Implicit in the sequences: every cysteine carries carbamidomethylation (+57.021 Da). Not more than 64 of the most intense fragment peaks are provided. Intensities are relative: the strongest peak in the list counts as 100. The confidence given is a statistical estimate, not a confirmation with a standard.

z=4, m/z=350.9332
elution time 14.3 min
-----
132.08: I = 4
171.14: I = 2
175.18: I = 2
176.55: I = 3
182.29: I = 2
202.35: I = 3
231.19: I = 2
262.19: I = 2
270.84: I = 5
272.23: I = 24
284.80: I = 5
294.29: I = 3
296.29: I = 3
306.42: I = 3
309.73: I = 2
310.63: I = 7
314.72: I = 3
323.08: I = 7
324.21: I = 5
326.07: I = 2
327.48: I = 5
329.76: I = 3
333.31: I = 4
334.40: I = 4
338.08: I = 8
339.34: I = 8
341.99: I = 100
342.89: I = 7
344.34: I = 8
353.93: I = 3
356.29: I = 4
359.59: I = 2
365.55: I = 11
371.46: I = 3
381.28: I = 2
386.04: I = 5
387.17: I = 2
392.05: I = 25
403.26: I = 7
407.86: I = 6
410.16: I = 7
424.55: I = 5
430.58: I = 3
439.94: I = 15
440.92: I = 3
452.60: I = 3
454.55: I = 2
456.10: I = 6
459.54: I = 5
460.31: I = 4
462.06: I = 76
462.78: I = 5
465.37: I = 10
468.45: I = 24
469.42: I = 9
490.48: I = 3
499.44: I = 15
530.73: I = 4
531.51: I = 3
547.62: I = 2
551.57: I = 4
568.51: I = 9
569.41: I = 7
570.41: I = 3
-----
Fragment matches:
y1: 175.18
y2: 272.23
y7^2: 465.37
y9^3: 392.05
b8-18^2: 499.44
y5^2 or b8^3: 339.34
Ranking:
1. QVIMDHYKNPR (confident, 99%)
Modified residues: none | Monoisotopic mass: 1399.7031 Da | Share of listed intensity explained: 16% | Cleavages seen: 4 of 10 | Protein: Zinc-dependent sulfurtransferase SufU (sufU, O32163) | Residues: 13-23 | Organism: Bacillus subtilis | Neutral mass: 1399.704 Da | Residues whose order the peaks leave open: Q1-V2, I3-M4, D5-N9

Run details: Species: Bacillus subtilis subsp. subtilis str. 168. Sample details: strain: 168 trp+; material: cells (intracellular proteins); extract: Arg-C digest; method: LTQ Orbitrap Elite, CID. Fragmented by CID. MS2 resolution: low (0.5 m/z tolerance).